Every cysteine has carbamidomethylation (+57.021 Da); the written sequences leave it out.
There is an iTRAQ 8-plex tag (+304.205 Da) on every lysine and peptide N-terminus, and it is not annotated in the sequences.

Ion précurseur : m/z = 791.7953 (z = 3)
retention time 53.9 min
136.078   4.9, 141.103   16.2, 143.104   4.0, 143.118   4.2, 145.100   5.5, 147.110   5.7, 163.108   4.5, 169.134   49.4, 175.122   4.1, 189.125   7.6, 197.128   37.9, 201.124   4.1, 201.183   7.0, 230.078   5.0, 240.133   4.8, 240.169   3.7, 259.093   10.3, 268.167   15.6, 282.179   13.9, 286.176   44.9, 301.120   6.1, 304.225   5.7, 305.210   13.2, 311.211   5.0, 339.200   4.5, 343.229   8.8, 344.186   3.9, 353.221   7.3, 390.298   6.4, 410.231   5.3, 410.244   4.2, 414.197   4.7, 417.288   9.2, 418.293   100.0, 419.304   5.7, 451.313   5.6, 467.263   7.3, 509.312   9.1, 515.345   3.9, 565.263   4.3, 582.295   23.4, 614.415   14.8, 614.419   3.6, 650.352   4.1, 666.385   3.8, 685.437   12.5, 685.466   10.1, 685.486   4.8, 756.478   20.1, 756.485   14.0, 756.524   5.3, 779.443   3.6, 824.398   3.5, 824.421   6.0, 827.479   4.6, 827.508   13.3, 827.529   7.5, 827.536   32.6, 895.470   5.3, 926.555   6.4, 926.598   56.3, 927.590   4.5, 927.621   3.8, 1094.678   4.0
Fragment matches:
y2 +VA	189.125
y3 +P	286.176
b1 +I	418.293
b2 +P	515.345
b3 +V	614.419
b4 +A	685.466
b5 +A	756.485
b6 +A	827.529
b7 +V	926.598
b9 +PA	1094.678
y3-H2O	268.167
a1	390.298
internal APA	240.133
internal PAL	282.179
internal PVAA	339.200
internal PALA	353.221
internal LAND	414.197
internal PALAN	467.263
internal PVAAAV	509.312
tag ion	305.210
Sequences that fit: {"IPVAAAVPALANDIEAPAVPVA": 0.90}
Molecular formula: C102[13C]7H181N26[15N]O31 | Mass error: +0.8 ppm | Explained intensity: 46% | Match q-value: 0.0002 | Protein: 40S ribosomal protein S3 (Ahy_A01g001693, A0A0A6ZDX8) | Position in protein: 223-244 | Observed mass: 2372.364 Da

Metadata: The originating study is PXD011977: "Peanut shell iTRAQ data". The sample was obtained from Arachis hypogaea. enzyme=trypsin. Data were collected on TripleTOF 5600.